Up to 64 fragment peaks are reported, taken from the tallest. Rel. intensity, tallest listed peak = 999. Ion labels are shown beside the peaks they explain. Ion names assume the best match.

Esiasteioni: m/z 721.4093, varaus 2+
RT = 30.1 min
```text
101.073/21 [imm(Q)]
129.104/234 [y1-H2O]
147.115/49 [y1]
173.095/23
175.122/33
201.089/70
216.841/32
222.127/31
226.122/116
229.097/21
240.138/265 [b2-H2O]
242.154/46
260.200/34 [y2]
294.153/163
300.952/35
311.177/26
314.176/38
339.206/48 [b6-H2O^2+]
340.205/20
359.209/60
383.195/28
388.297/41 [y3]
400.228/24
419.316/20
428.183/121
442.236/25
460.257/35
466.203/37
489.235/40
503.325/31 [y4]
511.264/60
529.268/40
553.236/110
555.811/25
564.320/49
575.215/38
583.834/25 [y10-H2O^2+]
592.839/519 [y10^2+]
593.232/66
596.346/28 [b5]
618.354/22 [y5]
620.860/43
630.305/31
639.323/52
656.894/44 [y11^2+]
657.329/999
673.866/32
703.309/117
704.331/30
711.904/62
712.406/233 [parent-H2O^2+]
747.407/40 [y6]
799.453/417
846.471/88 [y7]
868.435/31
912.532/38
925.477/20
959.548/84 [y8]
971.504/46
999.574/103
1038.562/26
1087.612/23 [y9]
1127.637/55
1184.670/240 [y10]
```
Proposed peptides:
* EKPQIVEDDKLK - 99%
Molecular formula: C63H108N16O22
Calculated monoisotopic mass: 1440.7824 Da
Mass error: +15.0 ppm
Share of listed intensity explained: 37%
From protein: Transcriptional regulator (CKN69_00795, A0A5F0MHI5)
Protein's organism: Carnobacterium divergens
Measured neutral mass: 1440.804 Da
Order not shown by the fragments: none

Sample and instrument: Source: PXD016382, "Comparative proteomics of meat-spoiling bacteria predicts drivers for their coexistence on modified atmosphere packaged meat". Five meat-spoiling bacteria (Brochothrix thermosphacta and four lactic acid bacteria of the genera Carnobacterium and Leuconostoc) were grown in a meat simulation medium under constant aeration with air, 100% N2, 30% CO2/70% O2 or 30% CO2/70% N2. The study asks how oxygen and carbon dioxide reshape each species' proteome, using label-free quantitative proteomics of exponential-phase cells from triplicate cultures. Conditions of this sample: material: bacterial cells; medium: meat simulation medium; time: exponential growth phase. Digest: trypsin. The instrument in this experiment was Q Exactive HF-X; ions were fragmented by HCD.